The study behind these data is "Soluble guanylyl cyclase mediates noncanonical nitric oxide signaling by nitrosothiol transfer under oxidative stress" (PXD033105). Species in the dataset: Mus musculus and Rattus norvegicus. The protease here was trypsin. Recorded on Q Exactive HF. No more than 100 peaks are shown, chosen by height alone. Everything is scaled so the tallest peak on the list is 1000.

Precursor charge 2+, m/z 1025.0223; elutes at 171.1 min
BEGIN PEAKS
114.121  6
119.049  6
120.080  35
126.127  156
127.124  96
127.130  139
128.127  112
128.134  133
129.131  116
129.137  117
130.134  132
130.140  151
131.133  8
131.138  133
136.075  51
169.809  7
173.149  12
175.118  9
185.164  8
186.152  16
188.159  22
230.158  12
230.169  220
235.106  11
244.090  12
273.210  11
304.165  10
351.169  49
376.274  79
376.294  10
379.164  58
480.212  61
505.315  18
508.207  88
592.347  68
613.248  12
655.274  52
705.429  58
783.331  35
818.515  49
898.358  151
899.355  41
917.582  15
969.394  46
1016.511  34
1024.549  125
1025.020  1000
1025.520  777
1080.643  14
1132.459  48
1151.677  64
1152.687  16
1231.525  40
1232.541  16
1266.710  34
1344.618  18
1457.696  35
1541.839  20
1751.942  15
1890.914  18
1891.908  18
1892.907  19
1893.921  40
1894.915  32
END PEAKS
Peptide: (+229.16)-C(+45.99)EFQDAYVLLSEK(+229.16) [very strong]
Mods: a TMT 6/10/11-plex tag on the N-terminus, methylthio (MMTS) blocking on C1 and a TMT 6/10/11-plex tag on K13 | Formula: C86[13C]8H147N17[15N]2O27S2 | Share of listed intensity explained: 92% | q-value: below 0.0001 | Measured neutral mass: 2048.030 Da | Order not fixed by the main ion series: none
Annotation:
- y1, 376.274
- y2, 505.315
- y3, 592.347
- y4, 705.429
- y5, 818.515
- y6, 917.582
- y7, 1080.643
- y8, 1151.677
- y9, 1266.710
- y11, 1541.839
- b1, 379.164
- b2, 508.207
- b3, 655.274
- b4, 783.331
- b5, 898.358
- b6, 969.394
- b7, 1132.459
- b8, 1231.525
- b9, 1344.618
- b10, 1457.696
- a1, 351.169
- a2, 480.212
- prec-NH3^2, 1016.511
- prec^2, 1025.020
- internal AY, 235.106
- internal QD, 244.090
- immonium F, 120.080
- immonium Y, 136.075
- cleaved tag, 230.169
- reporter, 126.127
- reporter, 127.124
- reporter, 127.130
- reporter, 128.127
- reporter, 128.134
- reporter, 129.131
- reporter, 129.137
- reporter, 130.134
- reporter, 130.140
- reporter, 131.133
- reporter, 131.138
- b5 isotope, 899.355
- prec^2 isotope, 1025.520
- y8 isotope, 1152.687